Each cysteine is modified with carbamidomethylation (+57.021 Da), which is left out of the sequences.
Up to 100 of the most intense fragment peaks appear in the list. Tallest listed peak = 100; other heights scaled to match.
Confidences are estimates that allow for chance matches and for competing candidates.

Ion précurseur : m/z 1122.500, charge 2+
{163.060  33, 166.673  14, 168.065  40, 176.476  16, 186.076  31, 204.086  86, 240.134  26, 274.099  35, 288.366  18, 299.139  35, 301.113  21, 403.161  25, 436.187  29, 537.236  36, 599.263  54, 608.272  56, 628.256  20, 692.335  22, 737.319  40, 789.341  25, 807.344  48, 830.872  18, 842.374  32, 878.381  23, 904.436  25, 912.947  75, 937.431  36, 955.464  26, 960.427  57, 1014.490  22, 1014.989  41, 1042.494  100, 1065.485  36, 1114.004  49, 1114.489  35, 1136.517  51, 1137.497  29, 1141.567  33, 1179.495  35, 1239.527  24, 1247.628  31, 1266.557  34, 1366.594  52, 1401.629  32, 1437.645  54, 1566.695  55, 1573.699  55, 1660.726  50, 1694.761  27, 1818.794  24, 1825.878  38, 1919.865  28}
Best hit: DASFEKEATEAQSLEATCEK [99%]
PTMs: only the fixed ones | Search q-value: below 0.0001 | Protein: Melanoma inhibitory activity protein 2 (MIA2, Q96PC5) | Organism: Homo sapiens | Residues the ladder does not order: D1-S3, F4-E5, T9-E10, S13-L14, C18-K20
What each peak is:
ion	m/z
y3	436.187
y4	537.236
y5	608.272
y6	737.319
y8	937.431
y9	1065.485
y10	1136.517
y12	1366.594
y13	1437.645
y14	1566.695
y15	1694.761
b3	274.099
b7	807.344
b8	878.381
b11	1179.495
b4-H2O	403.161
b7-H2O	789.341
precursor-NH3^2+	1114.004

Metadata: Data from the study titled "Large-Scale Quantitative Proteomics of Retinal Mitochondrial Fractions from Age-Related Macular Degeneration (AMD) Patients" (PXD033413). organism=Homo sapiens. Recorded for this sample: material: retinal pigment epithelium, organelle-enriched fraction; clinical group: early AMD (Minnesota Grading System stage 2). The sample was digested using trypsin. MS instrument: Orbitrap Fusion Lumos.